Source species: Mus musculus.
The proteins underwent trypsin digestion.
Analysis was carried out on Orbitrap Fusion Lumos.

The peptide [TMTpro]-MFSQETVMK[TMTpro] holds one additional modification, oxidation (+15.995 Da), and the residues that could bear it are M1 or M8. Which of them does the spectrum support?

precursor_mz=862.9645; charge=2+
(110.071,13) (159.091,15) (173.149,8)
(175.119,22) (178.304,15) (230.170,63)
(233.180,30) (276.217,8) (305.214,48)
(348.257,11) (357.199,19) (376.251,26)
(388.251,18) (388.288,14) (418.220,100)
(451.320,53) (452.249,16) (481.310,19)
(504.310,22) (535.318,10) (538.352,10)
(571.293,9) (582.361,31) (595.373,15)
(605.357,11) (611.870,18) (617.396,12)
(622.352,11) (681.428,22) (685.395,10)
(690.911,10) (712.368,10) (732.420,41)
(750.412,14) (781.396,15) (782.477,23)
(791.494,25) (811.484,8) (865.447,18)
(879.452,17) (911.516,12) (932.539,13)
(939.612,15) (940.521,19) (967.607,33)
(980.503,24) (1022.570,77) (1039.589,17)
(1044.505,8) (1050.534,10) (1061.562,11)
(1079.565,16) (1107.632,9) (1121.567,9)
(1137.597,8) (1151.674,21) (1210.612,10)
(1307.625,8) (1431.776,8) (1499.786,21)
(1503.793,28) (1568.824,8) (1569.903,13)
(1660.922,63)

The assignment to M1 agrees with y2 at 582.361, y3 at 681.428 and y4 at 782.477, while the assignment to M8 does not. M1 is the modified position, so the peptide reads [TMTpro]-M[Oxidation]FSQETVMK[TMTpro].

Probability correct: 99%
Peak assignments:
- y1, 451.320
- y2, 582.361
- y3, 681.428
- y4, 782.477
- y5, 911.516
- y6, 1039.589
- b1, 452.249
- b6, 1044.505
- b2-CH4SO, 535.318
- b3-CH4SO, 622.352
- b4-CH4SO, 750.412
- b5-CH4SO, 879.452
- b6-CH4SO, 980.503
- b7-CH4SO, 1079.565
- b8-CH4SO, 1210.612
- intact tag, 305.214